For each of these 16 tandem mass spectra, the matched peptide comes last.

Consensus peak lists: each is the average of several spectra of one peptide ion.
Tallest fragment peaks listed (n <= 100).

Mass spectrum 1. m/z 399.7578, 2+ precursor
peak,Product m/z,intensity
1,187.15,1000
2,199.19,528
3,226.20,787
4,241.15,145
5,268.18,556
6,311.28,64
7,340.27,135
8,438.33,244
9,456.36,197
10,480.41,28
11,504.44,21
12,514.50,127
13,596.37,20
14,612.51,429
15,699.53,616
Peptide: VSVVAVPK - 90%
Bond coverage: 3 of 7
Annotation: {"612.51": "y6", "699.53": "y7", "187.15": "b2", "456.36": "b5", "226.20": "y2-18", "268.18": "b3-18", "438.33": "b5-18"}

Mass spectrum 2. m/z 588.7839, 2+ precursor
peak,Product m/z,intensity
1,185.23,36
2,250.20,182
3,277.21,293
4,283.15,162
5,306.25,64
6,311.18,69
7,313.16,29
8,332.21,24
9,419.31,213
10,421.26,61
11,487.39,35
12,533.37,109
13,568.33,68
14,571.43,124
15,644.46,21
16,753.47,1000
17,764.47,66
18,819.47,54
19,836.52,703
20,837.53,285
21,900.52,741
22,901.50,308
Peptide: YLM(+15.99)YGDISAK - 90%
Bond coverage: 3 of 9
Annotation: {"533.37": "y5", "753.47": "y7", "900.52": "y8", "277.21": "b2", "644.46": "b5", "901.50": "y8 13C"}

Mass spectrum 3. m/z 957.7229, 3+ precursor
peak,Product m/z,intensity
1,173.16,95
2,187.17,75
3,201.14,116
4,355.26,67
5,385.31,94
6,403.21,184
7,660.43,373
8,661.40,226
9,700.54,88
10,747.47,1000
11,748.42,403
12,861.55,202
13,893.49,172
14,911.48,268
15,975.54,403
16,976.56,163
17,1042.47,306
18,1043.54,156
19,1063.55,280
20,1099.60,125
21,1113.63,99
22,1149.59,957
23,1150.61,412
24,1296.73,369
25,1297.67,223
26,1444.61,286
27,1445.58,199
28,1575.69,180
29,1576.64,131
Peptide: YHSLC(+57.02)SYMGDDDMFSSDLSEDQLR - 90%
Bond coverage: 9 of 23
Annotation: {"660.43": "y5", "747.47": "y6", "975.54": "y8", "1149.59": "y10", "1296.73": "y11", "911.48": "b7", "1042.47": "b8", "1099.60": "b9", "1444.61": "b12", "1575.69": "b13", "893.49": "b7-18", "976.56": "y8 13C", "1043.54": "b8 13C", "1150.61": "y10 13C", "1297.67": "y11 13C", "1445.58": "b12 13C", "1576.64": "b13 13C"}

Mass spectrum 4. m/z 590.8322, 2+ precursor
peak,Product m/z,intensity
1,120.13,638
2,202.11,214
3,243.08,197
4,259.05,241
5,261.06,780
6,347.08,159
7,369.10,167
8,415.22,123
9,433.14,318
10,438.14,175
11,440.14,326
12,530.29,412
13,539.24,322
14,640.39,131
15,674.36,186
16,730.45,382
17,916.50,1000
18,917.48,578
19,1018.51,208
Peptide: YTVSISGLVNK - 90%
Bond coverage: 4 of 10
Annotation: {"261.06": "y2", "530.29": "y5", "730.45": "y7", "916.50": "y9", "243.08": "y2-18", "347.08": "b3-17", "433.14": "b4-18", "917.48": "y9 13C"}

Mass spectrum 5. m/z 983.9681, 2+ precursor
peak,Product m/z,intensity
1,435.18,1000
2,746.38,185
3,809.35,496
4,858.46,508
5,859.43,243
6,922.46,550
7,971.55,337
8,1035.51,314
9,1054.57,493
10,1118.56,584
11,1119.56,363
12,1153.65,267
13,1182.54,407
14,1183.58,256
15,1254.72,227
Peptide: YYEETVM(+15.99)ILNLM(+15.99)PYR - 90%
Bond coverage: 5 of 14
Annotation: {"435.18": "y3", "809.35": "y6", "922.46": "y7", "1035.51": "y8", "1182.54": "y9", "1254.72": "b10-18", "1183.58": "y9 13C"}

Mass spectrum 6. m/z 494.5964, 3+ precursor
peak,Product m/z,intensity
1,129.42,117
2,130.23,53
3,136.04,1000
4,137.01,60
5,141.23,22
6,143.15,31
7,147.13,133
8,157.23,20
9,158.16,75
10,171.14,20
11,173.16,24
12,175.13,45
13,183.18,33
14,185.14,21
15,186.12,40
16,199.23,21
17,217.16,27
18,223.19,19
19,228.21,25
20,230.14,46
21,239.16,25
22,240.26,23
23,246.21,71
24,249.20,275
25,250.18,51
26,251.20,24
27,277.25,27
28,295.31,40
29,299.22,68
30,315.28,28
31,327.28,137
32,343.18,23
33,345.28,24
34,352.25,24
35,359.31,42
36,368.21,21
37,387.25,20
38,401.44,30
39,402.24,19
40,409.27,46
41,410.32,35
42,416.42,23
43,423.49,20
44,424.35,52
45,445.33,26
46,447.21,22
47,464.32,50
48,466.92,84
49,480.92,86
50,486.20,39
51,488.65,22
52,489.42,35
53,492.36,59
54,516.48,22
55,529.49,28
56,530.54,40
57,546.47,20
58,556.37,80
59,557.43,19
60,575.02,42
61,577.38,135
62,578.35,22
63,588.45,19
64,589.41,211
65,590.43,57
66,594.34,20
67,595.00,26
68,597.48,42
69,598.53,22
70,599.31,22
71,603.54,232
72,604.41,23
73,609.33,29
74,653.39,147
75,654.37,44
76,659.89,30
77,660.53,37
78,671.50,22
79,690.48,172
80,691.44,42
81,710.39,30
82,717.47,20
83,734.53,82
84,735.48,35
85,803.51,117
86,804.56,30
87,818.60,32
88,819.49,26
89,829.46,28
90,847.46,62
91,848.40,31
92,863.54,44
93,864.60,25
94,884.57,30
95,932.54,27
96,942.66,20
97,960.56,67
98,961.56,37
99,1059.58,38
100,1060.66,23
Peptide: YLGGDLEHTHLVK - 99%
Bond coverage: 7 of 12
Annotation: {"147.13": "y1", "246.21": "y2", "359.31": "y3", "597.48": "y5", "734.53": "y6", "863.54": "y7", "603.54": "y11^2", "277.25": "b2", "249.20": "a2", "136.04": "immonium Y", "598.53": "y5 13C", "735.48": "y6 13C", "864.60": "y7 13C"}

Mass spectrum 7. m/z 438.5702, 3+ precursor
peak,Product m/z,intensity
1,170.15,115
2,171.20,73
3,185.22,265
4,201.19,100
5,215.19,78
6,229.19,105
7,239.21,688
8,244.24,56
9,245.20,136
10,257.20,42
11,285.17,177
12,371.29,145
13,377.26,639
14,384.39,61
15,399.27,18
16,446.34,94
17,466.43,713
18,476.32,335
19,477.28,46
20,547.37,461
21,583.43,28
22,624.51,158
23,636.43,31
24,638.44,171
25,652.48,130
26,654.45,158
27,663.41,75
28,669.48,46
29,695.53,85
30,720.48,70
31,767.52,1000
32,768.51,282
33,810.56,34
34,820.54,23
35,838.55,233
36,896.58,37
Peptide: VRPIWDAVDSR - 99%
Bond coverage: 5 of 10
Annotation: {"377.26": "y3", "476.32": "y4", "547.37": "y5", "466.43": "b4", "652.48": "b5", "767.52": "b6", "384.39": "b6^2", "838.55": "b7", "244.24": "y2-18", "245.20": "y2-17", "820.54": "b7-18", "624.51": "a5", "477.28": "y4 13C", "768.51": "b6 13C"}

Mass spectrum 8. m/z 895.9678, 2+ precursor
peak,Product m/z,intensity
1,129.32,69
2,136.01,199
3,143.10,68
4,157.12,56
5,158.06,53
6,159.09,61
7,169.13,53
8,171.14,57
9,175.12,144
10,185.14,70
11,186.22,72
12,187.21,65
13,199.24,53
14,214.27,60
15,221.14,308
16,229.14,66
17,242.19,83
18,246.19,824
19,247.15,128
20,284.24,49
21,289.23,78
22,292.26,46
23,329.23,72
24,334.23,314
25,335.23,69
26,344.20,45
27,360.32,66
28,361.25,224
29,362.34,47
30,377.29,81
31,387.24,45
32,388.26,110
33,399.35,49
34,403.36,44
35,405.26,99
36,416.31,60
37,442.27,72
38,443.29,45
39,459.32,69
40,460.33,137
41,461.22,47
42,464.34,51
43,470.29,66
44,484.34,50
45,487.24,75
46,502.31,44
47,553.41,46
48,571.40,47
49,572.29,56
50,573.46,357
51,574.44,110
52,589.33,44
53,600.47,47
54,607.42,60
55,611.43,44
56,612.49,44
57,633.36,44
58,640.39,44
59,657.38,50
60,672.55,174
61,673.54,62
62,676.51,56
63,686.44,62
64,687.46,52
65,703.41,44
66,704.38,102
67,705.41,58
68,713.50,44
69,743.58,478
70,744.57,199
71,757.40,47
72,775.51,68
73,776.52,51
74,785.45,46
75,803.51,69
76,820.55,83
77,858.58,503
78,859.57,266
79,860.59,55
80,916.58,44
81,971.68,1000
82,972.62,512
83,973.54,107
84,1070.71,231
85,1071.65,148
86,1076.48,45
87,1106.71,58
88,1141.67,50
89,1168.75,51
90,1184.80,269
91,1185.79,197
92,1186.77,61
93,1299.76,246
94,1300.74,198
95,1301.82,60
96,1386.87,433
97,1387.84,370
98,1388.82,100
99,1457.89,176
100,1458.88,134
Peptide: YGLASDNVLDAVLVDAR - 99%
Bond coverage: 15 of 16
Annotation: {"175.12": "y1", "246.19": "y2", "361.25": "y3", "460.33": "y4", "573.46": "y5", "672.55": "y6", "743.58": "y7", "858.58": "y8", "971.68": "y9", "1070.71": "y10", "1184.80": "y11", "1299.76": "y12", "1386.87": "y13", "1457.89": "y14", "221.14": "b2", "334.23": "b3", "405.26": "b4", "607.42": "b6", "820.55": "b8", "157.12": "y1-18", "229.14": "y2-17", "344.20": "y3-17", "442.27": "y4-18", "387.24": "b4-18", "388.26": "b4-17", "589.33": "b6-18", "703.41": "b7-18", "704.38": "b7-17", "803.51": "b8-17", "916.58": "b9-17", "377.29": "a4", "464.34": "a5", "362.34": "y3 13C", "461.22": "y4 13C", "574.44": "y5 13C", "673.54": "y6 13C", "705.41": "b7-17 13C", "744.57": "y7 13C", "859.57": "y8 13C", "972.62": "y9 13C", "1071.65": "y10 13C", "1185.79": "y11 13C", "1300.74": "y12 13C", "1387.84": "y13 13C", "1458.88": "y14 13C"}

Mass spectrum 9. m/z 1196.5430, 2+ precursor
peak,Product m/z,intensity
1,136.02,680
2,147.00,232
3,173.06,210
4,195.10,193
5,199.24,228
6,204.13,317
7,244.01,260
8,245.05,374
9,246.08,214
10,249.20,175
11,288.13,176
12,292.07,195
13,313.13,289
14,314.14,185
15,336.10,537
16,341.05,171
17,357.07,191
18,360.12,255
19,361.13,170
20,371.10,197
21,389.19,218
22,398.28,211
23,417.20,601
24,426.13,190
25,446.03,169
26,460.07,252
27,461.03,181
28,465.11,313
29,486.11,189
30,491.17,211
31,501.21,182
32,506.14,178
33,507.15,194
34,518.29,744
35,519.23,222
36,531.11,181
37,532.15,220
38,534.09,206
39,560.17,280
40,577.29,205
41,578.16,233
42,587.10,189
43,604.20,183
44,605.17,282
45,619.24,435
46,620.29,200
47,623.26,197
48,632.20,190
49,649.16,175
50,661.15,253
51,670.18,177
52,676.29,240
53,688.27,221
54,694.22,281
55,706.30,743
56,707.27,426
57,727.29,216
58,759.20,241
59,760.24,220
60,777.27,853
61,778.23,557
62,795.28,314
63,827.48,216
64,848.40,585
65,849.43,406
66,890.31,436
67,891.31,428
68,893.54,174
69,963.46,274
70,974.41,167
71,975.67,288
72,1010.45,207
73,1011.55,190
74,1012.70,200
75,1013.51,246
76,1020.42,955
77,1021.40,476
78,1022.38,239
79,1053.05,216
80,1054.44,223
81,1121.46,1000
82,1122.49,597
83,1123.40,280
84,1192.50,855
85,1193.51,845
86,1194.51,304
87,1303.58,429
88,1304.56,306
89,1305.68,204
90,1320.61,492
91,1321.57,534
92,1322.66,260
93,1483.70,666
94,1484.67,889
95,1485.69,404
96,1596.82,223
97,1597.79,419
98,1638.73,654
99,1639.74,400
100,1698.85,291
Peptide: YGDESAATLYQ(+0.98)ATGDAASTTGNVK - 98%
Bond coverage: 19 of 23
Annotation: {"147.00": "y1", "246.08": "y2", "360.12": "y3", "417.20": "y4", "518.29": "y5", "619.24": "y6", "706.30": "y7", "848.40": "y9", "963.46": "y10", "1020.42": "y11", "1121.46": "y12", "1192.50": "y13", "1321.57": "y14", "1484.67": "y15", "1597.79": "y16", "1698.85": "y17", "336.10": "b3", "465.11": "b4", "623.26": "b6", "694.22": "b7", "795.28": "b8", "501.21": "y5-17", "688.27": "y7-18", "534.09": "b5-18", "605.17": "b6-18", "676.29": "b7-18", "890.31": "b9-18", "777.27": "y8 or b8-18", "519.23": "y5 13C", "620.29": "y6 13C", "707.27": "y7 13C", "849.43": "y9 13C", "1021.40": "y11 13C", "1122.49": "y12 13C", "1322.66": "y14 13C", "1485.69": "y15 13C"}

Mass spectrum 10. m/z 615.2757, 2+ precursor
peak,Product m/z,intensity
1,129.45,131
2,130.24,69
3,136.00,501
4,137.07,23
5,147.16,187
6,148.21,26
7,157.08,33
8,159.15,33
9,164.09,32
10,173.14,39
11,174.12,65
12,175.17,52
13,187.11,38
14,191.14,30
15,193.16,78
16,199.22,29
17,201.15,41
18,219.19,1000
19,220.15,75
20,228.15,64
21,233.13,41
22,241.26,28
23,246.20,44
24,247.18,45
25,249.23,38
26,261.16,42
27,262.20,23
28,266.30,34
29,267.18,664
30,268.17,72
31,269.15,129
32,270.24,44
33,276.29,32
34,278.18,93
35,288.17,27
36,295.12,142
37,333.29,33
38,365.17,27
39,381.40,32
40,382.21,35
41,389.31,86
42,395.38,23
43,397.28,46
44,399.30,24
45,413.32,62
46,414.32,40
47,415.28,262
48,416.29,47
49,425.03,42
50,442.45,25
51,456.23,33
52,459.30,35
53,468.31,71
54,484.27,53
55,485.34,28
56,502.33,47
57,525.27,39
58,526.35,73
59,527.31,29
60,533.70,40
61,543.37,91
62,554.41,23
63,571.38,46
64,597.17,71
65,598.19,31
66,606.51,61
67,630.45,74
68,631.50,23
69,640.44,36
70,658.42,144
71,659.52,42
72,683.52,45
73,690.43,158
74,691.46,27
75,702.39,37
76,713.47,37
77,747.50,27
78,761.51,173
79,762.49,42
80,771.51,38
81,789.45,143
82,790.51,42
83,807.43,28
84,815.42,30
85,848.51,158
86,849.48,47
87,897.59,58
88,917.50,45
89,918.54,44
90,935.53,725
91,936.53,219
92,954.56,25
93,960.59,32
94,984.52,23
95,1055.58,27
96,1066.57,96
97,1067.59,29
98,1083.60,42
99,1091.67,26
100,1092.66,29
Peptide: YMSSAFQHMK - 99%
Bond coverage: 9 of 9
Annotation: {"147.16": "y1", "278.18": "y2", "415.28": "y3", "543.37": "y4", "690.43": "y5", "761.51": "y6", "848.51": "y7", "935.53": "y8", "1066.57": "y9", "295.12": "b2", "382.21": "b3", "815.42": "b7", "1083.60": "b9", "261.16": "y2-17", "397.28": "y3-18", "526.35": "y4-17", "917.50": "y8-18", "267.18": "a2", "416.29": "y3 13C", "527.31": "y4-17 13C", "691.46": "y5 13C", "762.49": "y6 13C", "849.48": "y7 13C", "936.53": "y8 13C", "1067.59": "y9 13C"}

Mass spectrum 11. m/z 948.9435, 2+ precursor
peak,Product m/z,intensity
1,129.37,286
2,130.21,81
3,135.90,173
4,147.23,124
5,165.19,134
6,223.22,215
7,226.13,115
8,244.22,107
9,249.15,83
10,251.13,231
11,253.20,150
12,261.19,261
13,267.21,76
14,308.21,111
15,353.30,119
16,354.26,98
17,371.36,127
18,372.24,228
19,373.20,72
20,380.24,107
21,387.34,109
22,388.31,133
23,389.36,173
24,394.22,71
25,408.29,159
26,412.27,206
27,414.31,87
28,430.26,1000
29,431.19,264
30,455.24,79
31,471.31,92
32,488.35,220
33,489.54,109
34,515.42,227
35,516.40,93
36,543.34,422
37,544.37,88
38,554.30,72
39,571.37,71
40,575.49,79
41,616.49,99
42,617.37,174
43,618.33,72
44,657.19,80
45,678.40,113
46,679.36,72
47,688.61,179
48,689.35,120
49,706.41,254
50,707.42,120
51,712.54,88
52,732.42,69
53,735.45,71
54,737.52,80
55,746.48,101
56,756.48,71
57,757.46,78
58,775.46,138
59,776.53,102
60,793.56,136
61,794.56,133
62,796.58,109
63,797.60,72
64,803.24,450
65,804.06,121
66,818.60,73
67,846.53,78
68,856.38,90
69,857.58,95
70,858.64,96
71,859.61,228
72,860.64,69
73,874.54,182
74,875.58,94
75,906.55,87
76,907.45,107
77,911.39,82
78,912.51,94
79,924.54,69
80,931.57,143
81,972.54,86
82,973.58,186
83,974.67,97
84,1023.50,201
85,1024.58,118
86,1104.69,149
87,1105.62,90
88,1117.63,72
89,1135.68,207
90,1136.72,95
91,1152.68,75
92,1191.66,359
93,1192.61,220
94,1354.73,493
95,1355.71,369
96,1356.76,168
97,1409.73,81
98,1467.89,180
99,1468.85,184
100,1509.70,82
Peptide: YEHLYSMVQEEVQNK - 99%
Bond coverage: 13 of 14
Annotation: {"147.23": "y1", "261.19": "y2", "389.36": "y3", "488.35": "y4", "617.37": "y5", "746.48": "y6", "874.54": "y7", "973.58": "y8", "1104.69": "y9", "1191.66": "y10", "1354.73": "y11", "1467.89": "y12", "803.24": "y13^2", "430.26": "b3", "543.34": "b4", "706.41": "b5", "793.56": "b6", "924.54": "b7", "1023.50": "b8", "1409.73": "b11", "244.22": "y2-17", "371.36": "y3-18", "372.24": "y3-17", "471.31": "y4-17", "412.27": "b3-18", "775.46": "b6-18", "906.55": "b7-18", "515.42": "a4", "678.40": "a5", "373.20": "y3-17 13C", "431.19": "b3 13C", "544.37": "b4 13C", "618.33": "y5 13C", "707.42": "b5 13C", "875.58": "y7 13C", "974.67": "y8 13C", "1024.58": "b8 13C", "1105.62": "y9 13C", "1192.61": "y10 13C", "1355.71": "y11 13C", "1468.85": "y12 13C"}

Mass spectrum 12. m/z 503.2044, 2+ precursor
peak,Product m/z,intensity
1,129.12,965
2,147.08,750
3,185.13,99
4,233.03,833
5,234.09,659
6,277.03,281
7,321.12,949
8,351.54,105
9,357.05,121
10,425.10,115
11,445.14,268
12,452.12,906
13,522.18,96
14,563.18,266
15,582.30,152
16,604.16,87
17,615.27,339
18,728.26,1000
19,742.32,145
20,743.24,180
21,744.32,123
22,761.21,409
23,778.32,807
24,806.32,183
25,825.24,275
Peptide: YNM(+15.99)EMSSK - 98%
Bond coverage: 5 of 7
Annotation: {"147.08": "y1", "321.12": "y3", "452.12": "y4", "728.26": "y6", "425.10": "b3", "129.12": "y1-18", "563.18": "y5-18", "825.24": "y7-17"}

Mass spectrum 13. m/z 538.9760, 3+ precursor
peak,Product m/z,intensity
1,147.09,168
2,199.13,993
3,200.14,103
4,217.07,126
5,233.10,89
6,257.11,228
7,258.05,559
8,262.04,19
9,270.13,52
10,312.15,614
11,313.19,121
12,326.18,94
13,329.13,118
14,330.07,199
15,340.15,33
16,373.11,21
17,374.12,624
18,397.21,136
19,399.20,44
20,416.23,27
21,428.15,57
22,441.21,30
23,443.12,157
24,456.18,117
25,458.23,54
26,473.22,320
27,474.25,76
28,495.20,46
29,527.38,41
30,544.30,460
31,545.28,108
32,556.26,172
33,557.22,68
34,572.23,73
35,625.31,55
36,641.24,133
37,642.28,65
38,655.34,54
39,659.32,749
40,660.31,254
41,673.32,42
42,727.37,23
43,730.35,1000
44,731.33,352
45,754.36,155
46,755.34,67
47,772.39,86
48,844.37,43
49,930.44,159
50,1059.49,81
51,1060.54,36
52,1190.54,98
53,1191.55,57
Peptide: VVLIMESIADAVVQK - 99%
Bond coverage: 12 of 14
Annotation: {"147.09": "y1", "374.12": "y3", "473.22": "y4", "544.30": "y5", "659.32": "y6", "330.07": "y6^2", "730.35": "y7", "930.44": "y9", "1059.49": "y10", "1190.54": "y11", "199.13": "b2", "312.15": "b3", "556.26": "b5", "772.39": "b7", "443.12": "b8^2", "572.23": "b11^2", "257.11": "y2-18", "258.05": "y2-17", "456.18": "y4-17", "641.24": "y6-18", "754.36": "b7-18", "397.21": "a4", "474.25": "y4 13C", "545.28": "y5 13C", "557.22": "b5 13C", "660.31": "y6 13C", "731.33": "y7 13C", "755.34": "b7-18 13C", "1060.54": "y10 13C", "1191.55": "y11 13C"}

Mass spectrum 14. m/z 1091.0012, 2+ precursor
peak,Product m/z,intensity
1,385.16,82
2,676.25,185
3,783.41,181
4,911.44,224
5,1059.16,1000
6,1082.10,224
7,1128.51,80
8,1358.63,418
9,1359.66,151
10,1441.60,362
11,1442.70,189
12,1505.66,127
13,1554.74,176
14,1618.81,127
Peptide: YKDGVIM(+15.99)AC(+57.02)DTGASYGSTLR - 90%
Bond coverage: 5 of 19
Annotation: {"783.41": "y7", "911.44": "y9", "1358.63": "y13", "1505.66": "y14", "1618.81": "y15", "676.25": "b6", "1082.10": "parent-18^2", "1359.66": "y13 13C"}

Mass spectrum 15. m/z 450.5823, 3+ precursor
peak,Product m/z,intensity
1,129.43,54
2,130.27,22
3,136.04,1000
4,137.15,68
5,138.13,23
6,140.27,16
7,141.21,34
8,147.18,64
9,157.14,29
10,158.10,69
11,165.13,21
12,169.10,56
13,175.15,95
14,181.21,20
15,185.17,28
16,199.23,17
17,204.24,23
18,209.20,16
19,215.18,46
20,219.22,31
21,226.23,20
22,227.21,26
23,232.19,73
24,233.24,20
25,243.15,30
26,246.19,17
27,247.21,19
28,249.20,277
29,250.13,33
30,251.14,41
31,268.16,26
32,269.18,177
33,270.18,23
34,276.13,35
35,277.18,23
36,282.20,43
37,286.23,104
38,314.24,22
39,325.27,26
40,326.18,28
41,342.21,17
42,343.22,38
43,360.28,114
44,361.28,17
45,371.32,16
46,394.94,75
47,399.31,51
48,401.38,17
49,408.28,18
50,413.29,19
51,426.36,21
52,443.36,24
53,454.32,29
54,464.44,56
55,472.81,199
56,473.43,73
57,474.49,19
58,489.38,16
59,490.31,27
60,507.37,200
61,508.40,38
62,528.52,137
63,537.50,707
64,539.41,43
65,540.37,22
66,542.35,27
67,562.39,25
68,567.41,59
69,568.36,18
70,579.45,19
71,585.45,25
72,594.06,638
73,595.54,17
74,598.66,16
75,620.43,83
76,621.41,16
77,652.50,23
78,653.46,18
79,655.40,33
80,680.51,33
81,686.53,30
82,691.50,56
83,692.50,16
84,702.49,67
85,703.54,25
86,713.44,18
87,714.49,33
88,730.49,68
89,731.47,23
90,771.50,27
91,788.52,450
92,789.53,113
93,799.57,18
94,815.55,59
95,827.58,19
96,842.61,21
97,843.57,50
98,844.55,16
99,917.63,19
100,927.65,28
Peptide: YIERPALFQGR - 99%
Bond coverage: 10 of 10
Annotation: {"175.15": "y1", "232.19": "y2", "360.28": "y3", "507.37": "y4", "620.43": "y5", "691.50": "y6", "788.52": "y7", "394.94": "y7^2", "472.81": "y8^2", "537.50": "y9^2", "594.06": "y10^2", "562.39": "b4", "730.49": "b6", "843.57": "b7", "157.14": "y1-18", "215.18": "y2-17", "343.22": "y3-17", "490.31": "y4-17", "528.52": "y9-18^2", "249.20": "a2", "136.04": "immonium Y", "361.28": "y3 13C", "508.40": "y4 13C", "621.41": "y5 13C", "692.50": "y6 13C", "731.47": "b6 13C", "789.53": "y7 13C", "844.55": "b7 13C"}

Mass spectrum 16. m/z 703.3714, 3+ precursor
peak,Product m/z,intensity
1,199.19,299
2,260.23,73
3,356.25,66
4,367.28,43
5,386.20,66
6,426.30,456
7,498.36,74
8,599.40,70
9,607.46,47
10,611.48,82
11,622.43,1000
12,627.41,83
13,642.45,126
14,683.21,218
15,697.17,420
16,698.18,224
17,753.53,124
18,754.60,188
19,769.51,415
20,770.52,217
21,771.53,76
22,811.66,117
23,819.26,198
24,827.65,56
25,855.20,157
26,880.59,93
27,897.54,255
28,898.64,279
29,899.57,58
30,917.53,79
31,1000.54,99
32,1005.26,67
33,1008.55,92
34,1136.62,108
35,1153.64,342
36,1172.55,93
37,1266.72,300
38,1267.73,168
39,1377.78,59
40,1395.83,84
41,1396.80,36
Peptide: VVNSSNLQLQQQFPVHNR - 99%
Bond coverage: 12 of 17
Annotation: {"426.30": "y3", "622.43": "y5", "769.51": "y6", "897.54": "y7", "1153.64": "y9", "1266.72": "y10", "754.60": "y12^2", "811.66": "y13^2", "855.20": "y14^2", "898.64": "y15^2", "599.40": "y15^3", "1005.26": "y17^2", "199.19": "b2", "880.59": "y7-17", "1008.55": "y8-17", "1136.62": "y9-17", "1377.78": "y11-17", "770.52": "y6 13C", "1267.73": "y10 13C"}

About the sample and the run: Biological source: Zea mays. Ion dissociation was performed by HCD. Fragments were measured at unit resolution, so match them within 0.5 m/z.